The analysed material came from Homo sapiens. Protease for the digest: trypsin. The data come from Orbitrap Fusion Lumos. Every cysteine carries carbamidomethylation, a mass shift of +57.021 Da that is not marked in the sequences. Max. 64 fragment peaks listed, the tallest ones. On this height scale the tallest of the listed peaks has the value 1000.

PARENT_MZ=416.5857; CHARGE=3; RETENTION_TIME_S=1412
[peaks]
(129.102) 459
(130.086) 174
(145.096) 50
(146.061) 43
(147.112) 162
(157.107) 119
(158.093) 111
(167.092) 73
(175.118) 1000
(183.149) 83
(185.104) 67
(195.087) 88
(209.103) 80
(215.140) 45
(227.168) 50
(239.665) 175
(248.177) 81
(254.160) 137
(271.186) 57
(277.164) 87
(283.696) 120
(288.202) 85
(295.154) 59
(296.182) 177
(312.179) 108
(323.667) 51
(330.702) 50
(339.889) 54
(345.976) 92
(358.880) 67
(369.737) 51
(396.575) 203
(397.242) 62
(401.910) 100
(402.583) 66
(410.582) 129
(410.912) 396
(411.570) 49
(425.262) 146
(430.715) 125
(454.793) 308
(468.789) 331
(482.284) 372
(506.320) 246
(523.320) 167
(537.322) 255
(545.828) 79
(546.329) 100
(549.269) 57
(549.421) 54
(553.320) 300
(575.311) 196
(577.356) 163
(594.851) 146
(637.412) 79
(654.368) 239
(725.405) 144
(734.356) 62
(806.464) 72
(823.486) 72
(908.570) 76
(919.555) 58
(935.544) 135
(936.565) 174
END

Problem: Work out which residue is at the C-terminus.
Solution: The residue is arginine (R).

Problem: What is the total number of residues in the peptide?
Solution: Residue count: 11.

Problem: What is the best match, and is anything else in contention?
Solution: RRPIATAGLHR (0.99)

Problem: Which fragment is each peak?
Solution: b_2++ (157.107), y_1-NH3+ (158.093), y_1+ (175.118), internal RP (254.160), y_5++ (277.164), y_2-NH3+ (295.154), b_2-NH3+ (296.182), y_2+ (312.179), precursor-H2O+++ (410.582), precursor-NH3+++ (410.912), y_3+ (425.262), b_9++ (468.789), y_4+ (482.284), b_4-NH3+ (506.320), b_10++ (537.322), y_10++ (546.329), y_5+ (553.320), b_5-NH3+ (577.356), y_6+ (654.368), y_7+ (725.405), b_8-NH3+ (806.464), b_8+ (823.486), b_9-NH3+ (919.555), y_9+ (935.544), b_9+ (936.565)

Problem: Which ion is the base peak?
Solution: m/z 175.118 is identified as y_1+, representing the last residue (R), charge 1+.

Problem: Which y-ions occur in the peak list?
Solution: y1, y2, y3, y4, y5, y6, y7, y9 and y10.